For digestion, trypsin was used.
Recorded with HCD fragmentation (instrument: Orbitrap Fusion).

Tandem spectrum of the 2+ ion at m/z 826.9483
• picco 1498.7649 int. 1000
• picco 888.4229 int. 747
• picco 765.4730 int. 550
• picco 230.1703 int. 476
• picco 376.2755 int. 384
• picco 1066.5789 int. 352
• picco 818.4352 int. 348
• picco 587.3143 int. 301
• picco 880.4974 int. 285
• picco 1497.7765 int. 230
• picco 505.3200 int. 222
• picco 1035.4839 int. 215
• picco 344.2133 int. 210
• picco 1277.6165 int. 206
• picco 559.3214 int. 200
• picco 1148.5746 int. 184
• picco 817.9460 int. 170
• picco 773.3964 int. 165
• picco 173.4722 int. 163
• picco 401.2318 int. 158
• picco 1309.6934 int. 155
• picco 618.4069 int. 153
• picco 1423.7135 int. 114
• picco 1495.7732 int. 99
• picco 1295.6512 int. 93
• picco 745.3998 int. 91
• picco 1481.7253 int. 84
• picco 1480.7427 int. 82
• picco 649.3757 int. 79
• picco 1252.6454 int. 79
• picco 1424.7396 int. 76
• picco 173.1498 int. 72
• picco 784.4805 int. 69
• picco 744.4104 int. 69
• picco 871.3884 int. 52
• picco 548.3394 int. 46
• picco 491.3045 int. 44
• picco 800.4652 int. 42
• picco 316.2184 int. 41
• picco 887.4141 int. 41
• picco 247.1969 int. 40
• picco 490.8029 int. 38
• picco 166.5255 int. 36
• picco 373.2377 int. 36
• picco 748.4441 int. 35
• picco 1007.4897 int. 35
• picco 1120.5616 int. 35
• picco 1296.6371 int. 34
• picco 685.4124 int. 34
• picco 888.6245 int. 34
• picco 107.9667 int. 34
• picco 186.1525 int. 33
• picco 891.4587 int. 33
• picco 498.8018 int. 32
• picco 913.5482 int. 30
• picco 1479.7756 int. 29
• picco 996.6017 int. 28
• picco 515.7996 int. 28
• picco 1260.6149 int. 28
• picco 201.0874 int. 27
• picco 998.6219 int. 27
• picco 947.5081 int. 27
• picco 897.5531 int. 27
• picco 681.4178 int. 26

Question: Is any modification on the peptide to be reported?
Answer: Yes, the following: a TMT 6/10/11-plex tag on the N-terminus and a TMT 6/10/11-plex tag on K9.

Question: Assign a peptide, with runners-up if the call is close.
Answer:
* (+229.16)-NGWWDFLEK(+229.16), probability 0.99

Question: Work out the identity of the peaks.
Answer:
- 230.1703: cleaved tag
- 316.2184: a(1)
- 344.2133: b(1)
- 373.2377: a(2)
- 376.2755: y(1)
- 401.2318: b(2)
- 505.3200: y(2)
- 559.3214: a(3)
- 587.3143: b(3)
- 618.4069: y(3)
- 745.3998: a(4)
- 748.4441: y(4)-NH3
- 765.4730: y(4)
- 773.3964: b(4)
- 817.9460: precursor-H2O 2+
- 818.4352: precursor-NH3 2+
- 871.3884: b(5)-NH3
- 880.4974: y(5)
- 888.4229: b(5)
- 1007.4897: a(6)
- 1035.4839: b(6)
- 1066.5789: y(6)
- 1148.5746: b(7)
- 1252.6454: y(7)
- 1277.6165: b(8)
- 1309.6934: y(8)